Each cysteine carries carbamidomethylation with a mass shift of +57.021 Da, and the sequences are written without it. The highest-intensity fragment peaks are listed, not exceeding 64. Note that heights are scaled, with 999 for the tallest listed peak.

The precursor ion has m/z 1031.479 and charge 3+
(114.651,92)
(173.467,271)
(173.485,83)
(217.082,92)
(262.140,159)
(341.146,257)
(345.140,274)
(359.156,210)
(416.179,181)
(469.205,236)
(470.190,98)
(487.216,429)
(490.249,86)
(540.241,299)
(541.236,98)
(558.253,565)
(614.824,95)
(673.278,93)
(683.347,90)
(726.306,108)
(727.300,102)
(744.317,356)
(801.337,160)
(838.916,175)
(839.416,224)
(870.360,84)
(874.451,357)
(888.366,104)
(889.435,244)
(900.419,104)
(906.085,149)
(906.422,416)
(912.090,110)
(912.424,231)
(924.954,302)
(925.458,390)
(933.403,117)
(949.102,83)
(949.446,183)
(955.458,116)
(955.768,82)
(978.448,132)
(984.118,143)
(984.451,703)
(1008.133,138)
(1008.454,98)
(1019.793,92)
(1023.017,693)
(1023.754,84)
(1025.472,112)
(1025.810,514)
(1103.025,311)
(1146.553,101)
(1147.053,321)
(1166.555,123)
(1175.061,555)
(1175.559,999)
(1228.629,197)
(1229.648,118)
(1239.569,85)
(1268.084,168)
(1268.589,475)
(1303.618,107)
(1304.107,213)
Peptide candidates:
#1 AASEQAGEGSCPVATSSHHPEKPTSVLDDK | 99%
Mods: only the fixed ones
Calculated monoisotopic mass: 3091.4153 Da
Source protein: Reticulon-like protein (rtn1, B6JZ25)
Location: 79-108
Neutral mass: 3091.415 Da
Order taken from the database: S3-E4, P12-V13, S16-H18, P20-K22, P23-V26, L27-D28, D29-K30
Labelled peaks: int(SE) (217.082), y2 (262.140), b4-H2O (341.146), int(SEQ) (345.140), b4 (359.156), int(ASEQ) (416.179), b5-H2O (469.205), b5-NH3 (470.190), b5 (487.216), y4 (490.249), b6-H2O (540.241), b6 (558.253), y11²⁺ (614.824), y12²⁺ (683.347), b8-H2O (726.306), b8-NH3 (727.300), b8 (744.317), b9 (801.337), y15²⁺ (838.916), y15²⁺+i (839.416), b10-H2O (870.360), y8 (874.451), b10 (888.366), y16²⁺ (889.435), y17²⁺ (924.954), y17²⁺+i (925.458), y28³⁺ (984.118), y19²⁺ (1023.017), precursor-H2O³⁺ (1025.472), precursor-NH3³⁺ (1025.810), y20²⁺ (1103.025), y21²⁺ (1146.553), y22-NH3²⁺ (1166.555), y22²⁺ (1175.061), y22²⁺+i (1175.559), y11 (1228.629), y23²⁺ (1239.569), y24²⁺ (1268.084), y24²⁺+i (1268.589), y25²⁺ (1303.618)

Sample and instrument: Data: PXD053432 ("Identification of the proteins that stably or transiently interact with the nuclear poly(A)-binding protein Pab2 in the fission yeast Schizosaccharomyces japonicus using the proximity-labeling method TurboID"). organism=Schizosaccharomyces japonicus. Cells lysed in RIPA buffer; biotinylated proteins captured on streptavidin beads, trypsin-digested, desalted on SOLAµ plates; label-free nanoLC-MS/MS (Easy-nLC 1200, 60-min C18 gradient) on Orbitrap Fusion; MaxQuant search. Recorded for this sample: material: vegetative cells; genotype: parental strain (untagged); treatment: no bait (parental control); extract: streptavidin enrichment of biotinylated proteins. For digestion, trypsin was used. Measured on Orbitrap Fusion (HCD).